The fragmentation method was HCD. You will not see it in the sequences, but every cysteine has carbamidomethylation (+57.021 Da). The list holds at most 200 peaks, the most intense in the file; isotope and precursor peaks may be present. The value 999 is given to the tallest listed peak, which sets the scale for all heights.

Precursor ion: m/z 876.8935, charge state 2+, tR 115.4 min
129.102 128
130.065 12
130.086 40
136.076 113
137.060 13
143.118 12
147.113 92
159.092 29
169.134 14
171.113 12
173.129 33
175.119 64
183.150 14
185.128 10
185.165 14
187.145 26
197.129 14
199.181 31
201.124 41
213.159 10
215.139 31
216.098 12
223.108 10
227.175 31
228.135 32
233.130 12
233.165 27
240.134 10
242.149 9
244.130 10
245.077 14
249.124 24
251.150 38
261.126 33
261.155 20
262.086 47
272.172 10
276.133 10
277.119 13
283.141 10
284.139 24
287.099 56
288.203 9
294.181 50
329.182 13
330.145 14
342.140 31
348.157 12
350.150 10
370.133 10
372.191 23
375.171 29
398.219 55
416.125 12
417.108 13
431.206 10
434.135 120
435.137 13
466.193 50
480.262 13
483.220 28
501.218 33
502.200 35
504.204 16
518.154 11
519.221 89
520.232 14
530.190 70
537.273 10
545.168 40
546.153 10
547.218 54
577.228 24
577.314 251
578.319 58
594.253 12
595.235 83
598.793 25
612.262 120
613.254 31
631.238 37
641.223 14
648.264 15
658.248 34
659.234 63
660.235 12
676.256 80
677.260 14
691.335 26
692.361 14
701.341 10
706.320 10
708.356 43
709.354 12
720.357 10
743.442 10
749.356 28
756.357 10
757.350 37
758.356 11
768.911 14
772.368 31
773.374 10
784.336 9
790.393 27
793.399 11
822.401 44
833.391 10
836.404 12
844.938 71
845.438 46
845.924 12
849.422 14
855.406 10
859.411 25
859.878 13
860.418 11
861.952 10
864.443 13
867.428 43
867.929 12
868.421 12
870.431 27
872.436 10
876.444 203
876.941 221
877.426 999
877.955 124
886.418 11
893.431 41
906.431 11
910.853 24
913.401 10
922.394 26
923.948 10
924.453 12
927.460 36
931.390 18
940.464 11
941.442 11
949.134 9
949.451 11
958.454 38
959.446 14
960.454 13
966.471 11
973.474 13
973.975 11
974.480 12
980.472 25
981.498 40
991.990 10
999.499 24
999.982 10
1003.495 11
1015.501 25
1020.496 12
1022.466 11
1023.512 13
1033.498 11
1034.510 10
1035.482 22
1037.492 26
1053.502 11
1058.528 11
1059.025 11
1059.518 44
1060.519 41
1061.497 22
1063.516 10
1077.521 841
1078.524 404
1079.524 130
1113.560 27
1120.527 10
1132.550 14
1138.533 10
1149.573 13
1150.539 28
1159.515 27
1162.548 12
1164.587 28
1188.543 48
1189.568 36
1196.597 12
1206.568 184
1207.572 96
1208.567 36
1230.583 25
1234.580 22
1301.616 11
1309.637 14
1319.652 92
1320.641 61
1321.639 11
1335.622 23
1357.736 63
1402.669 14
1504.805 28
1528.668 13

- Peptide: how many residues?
  Residue count: 15.

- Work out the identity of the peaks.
  y1-H2O+: 129.102
y1-NH3+: 130.086
y1+: 147.113
imm(W): 159.092
int(M[Oxidation]L-CO): 233.130
int(M[Oxidation]L): 261.126
int(NM[Oxidation]): 262.086
int(PW): 284.139
b3+: 287.099
y2+: 294.181
int(NM[Oxidation]L): 375.171
b4-H2O+: 416.125
b4-NH3+: 417.108
int(PWF): 431.206
b4+: 434.135
b4+ 13C: 435.137
y3+: 480.262
b5-CH4SO+: 483.220
a5+: 519.221
b5-NH3+: 530.190
b5+: 547.218
y4+: 577.314
y4+ 13C: 578.319
b6-CH4SO+: 612.262
a6+: 648.264
b6-H2O+: 658.248
b6-NH3+: 659.234
b6-NH3+ 13C: 660.235
b6+: 676.256
b6+ 13C: 677.260
y5-NH3+: 691.335
y5+: 708.356
y5+ 13C: 709.354
y6+: 822.401
y7+: 893.431
b9+: 931.390
y8+: 980.472
y9-H2O+: 1059.518
y9-H2O+ 13C: 1060.519
y9+: 1077.521
y9+ 13C: 1078.524
y9+ 13C2: 1079.524
y10-H2O+: 1188.543
y10+: 1206.568
y10+ 13C: 1207.572
y10+ 13C2: 1208.567
y11+: 1319.652

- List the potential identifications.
  GDNM[Oxidation]LEPSANMPWFK
Estimated confidence: almost certain

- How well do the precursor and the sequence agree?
  Theoretical m/z 876.8896; mass error +4.4 ppm.

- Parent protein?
  Elongation factor 1-alpha 1 (EEF1A1, P68104), residues 198 to 212 (not unique: other genes encoding it, 1).

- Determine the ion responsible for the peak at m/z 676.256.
  Peak at m/z 676.256, assigned b6+: the first 6 residues (GDNMLE), charge 1+.